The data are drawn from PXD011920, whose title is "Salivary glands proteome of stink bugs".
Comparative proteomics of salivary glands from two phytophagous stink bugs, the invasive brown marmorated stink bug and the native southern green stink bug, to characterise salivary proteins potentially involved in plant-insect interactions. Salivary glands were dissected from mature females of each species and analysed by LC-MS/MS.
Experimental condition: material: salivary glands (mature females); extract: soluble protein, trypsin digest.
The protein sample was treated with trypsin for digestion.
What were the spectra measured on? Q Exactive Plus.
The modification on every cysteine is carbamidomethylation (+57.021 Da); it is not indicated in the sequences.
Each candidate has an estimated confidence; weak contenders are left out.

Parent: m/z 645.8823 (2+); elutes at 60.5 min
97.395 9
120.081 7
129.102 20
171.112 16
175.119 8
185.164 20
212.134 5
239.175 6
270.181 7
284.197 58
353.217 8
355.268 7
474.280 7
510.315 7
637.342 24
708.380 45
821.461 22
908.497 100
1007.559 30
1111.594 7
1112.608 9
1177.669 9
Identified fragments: 175.119 y1 +R, 474.280 y3 +LW, 637.342 y4 +Y, 708.380 y5 +A, 821.461 y6 +L, 908.497 y7 +S, 1007.559 y8 +V, 1177.669 y10 +GL, 171.112 b2 +LG, 284.197 b3 +L, 270.181 internal-GLV
ID: LGLVSLAYLWR (prob. 99%)
Theoretical neutral mass: 1289.7496 Da; Backbone bonds with an ion: 9 of 10; Neutral mass: 1289.750 Da